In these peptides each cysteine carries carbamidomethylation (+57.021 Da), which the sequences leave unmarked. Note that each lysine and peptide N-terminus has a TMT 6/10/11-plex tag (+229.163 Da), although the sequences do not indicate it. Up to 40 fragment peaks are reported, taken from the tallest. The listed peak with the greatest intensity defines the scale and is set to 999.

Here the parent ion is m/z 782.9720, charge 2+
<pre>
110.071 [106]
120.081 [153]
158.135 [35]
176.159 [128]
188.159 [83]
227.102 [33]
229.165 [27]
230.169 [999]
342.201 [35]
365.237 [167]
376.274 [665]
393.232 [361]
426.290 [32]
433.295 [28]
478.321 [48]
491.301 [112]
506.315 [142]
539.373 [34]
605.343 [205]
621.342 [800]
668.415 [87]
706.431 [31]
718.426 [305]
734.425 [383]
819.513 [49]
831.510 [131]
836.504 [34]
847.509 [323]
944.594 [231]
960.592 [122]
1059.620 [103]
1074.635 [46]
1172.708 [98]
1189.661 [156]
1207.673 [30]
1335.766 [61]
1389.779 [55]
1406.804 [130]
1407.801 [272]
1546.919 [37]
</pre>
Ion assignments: 376.274 y1 +K, 491.301 y2 +D, 605.343 y3 +N, 718.426 y4 +L, 831.510 y5 +I, 944.594 y6 +L, 1059.620 y7 +D, 1172.708 y8 +L, 393.232 b1 +Y, 506.315 b2 +L, 621.342 b3 +D, 734.425 b4 +L, 847.509 b5 +I, 960.592 b6 +L, 1074.635 b7 +N, 1189.661 b8 +D, 365.237 a1, 478.321 a2, 706.431 a4, 819.513 a5, 342.201 int(LDL), 230.169 cleaved tag
Top candidate: YLDLILNDK, 0.99
Protein match: Lysine--tRNA ligase (NEMVEDRAFT_v1g228574, A7RR97)
Measured neutral mass: 1563.929 Da

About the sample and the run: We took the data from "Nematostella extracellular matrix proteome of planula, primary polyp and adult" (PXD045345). Sample organism: Nematostella vectensis. Conditions of this sample: material: decellularized mesoglea (extracellular matrix). Proteins were proteolysed with trypsin. Spectrometer: Q Exactive.